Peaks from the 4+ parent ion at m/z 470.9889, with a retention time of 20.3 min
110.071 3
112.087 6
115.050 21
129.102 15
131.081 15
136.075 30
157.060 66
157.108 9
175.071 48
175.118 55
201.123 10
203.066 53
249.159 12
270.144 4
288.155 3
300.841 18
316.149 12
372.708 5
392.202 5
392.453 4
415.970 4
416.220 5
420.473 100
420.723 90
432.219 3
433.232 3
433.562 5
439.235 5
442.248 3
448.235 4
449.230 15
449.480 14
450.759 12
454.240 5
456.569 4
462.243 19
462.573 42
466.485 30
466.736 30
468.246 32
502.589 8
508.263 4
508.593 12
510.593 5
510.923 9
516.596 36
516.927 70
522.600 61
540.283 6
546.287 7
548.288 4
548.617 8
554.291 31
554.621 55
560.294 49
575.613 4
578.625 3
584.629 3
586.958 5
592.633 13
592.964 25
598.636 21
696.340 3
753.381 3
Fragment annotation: 175.118 (y1 +R) | 432.219 (y3 +QE) | 372.708 (y6^2 +VGR) | 450.759 (y7^2 +R) | 300.841 (y7^3) | 439.235 (y11^3) | 468.246 (y12^3 +S) | 522.600 (y13^3 +Y) | 392.202 (y13^4) | 560.294 (y14^3 +L) | 420.473 (y14^4) | 598.636 (y15^3 +D) | 449.230 (y15^4) | 203.066 (b2 +SD) | 316.149 (b3 +L) | 157.108 (y1-18) | 442.248 (y7-17^2) | 175.071 (a2) | 288.155 (a3) | 466.485 (precursor-18^4) | 112.087 (R-17 immonium) | 136.075 (Y immonium) | 392.453 (y13^4 isotope) | 420.723 (y14^4 isotope) | 449.480 (y15^4 isotope) | 466.736 (precursor-18^4 isotope)
Sequence: SDLYSSGRDRVGRQER - 0.99
Chemical formula: C75H125N29O28 | Calculated monoisotopic mass: 1879.9249 Da | Mass error: +0.9 ppm | Intensity explained: 56% | Cleavages seen: 9 of 15 | Protein match: RNA-binding motif protein, X chromosome (RBMX, P38159) | Residues: 332-347 | Precursor neutral mass: 1879.926 Da | Order not fixed by the main ion series: S6-D9, V11-R13, Q14-E15

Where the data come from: Material from Homo sapiens was analysed. K562 nuclei, UV-crosslinked (0.4 J/cm2) or not; serial poly(A) capture, RNase digestion; trypsin; direct injection or SAX pH fractions (or SCX for nuclear/cytoplasmic proteomes); nanoLC C18 180 min, Q Exactive Plus, DDA top12. Proteins were subjected to digestion with trypsin. Precursor fragmentation: HCD.